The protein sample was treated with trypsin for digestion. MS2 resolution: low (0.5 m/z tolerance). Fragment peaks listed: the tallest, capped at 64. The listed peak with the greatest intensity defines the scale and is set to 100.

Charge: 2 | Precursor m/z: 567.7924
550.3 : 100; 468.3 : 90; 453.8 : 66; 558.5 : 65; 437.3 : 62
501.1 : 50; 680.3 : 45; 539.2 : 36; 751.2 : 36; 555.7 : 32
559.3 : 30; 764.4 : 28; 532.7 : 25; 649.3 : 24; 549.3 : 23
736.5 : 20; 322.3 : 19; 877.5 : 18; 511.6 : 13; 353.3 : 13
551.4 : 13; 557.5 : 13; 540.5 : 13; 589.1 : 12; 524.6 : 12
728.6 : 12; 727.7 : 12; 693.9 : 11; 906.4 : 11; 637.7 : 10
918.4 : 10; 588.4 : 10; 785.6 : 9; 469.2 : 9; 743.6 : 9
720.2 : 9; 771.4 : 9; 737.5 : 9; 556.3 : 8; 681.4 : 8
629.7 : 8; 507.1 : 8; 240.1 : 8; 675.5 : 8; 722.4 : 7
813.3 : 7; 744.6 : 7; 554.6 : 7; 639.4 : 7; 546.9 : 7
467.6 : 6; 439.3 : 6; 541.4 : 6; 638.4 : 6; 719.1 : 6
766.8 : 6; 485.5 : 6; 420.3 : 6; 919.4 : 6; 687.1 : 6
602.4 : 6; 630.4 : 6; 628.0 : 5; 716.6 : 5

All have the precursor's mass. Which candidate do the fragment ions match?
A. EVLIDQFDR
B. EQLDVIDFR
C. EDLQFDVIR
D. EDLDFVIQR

Answer: B

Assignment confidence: very high
Annotation:
240.1 → b2-H2O
322.3 → y2
353.3 → b3-H2O
437.3 → y3
439.3 → y7++
468.3 → b4-H2O
550.3 → y4
551.4 → y4 isotope
558.5 → precursor-H2O++
649.3 → y5
680.3 → b6-H2O
681.4 → b6-H2O isotope
764.4 → y6
813.3 → b7
877.5 → y7